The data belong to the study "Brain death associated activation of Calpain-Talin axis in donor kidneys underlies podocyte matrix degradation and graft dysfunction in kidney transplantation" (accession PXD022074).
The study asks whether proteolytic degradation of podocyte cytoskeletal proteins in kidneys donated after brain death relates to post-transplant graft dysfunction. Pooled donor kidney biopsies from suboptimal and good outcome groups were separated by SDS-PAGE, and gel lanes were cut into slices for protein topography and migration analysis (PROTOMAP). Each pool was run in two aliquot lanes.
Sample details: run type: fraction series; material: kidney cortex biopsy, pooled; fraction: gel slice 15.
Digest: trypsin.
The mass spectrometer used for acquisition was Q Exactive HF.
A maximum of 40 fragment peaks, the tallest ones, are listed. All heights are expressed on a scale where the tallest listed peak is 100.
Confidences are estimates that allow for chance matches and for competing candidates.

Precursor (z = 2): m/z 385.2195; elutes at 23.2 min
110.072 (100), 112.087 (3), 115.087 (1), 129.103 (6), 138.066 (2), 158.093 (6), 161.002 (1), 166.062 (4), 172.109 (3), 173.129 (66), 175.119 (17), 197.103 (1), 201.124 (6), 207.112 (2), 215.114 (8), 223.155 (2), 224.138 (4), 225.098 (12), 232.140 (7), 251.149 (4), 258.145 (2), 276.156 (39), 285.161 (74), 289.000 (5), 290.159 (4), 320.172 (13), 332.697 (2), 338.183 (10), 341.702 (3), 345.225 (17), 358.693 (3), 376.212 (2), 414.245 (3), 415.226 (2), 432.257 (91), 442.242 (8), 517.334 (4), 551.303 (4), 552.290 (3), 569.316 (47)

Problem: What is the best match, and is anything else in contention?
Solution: SLHSLGR - 99%

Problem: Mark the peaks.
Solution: 175.12: y(1), 232.14: y(2), 345.23: y(3), 432.26: y(4), 569.32: y(5), 285.16: y(5)++, 341.70: y(6)++, 201.12: b(2), 338.18: b(3), 158.09: y(1)-NH3, 215.11: y(2)-NH3, 414.25: y(4)-H2O, 415.23: y(4)-NH3, 551.30: y(5)-H2O, 552.29: y(5)-NH3, 276.16: y(5)-H2O++, 332.70: y(6)-H2O++, 320.17: b(3)-H2O, 173.13: a(2), 376.21: precursor-H2O++, 197.10: int. HS-CO, 223.16: int. LH-CO, 225.10: int. HS, 251.15: int. LH, 258.15: int. SLG, 110.07: immonium H, 112.09: immonium R-NH3

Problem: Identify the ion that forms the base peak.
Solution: m/z 110.072, ion immonium H, the immonium ion of histidine.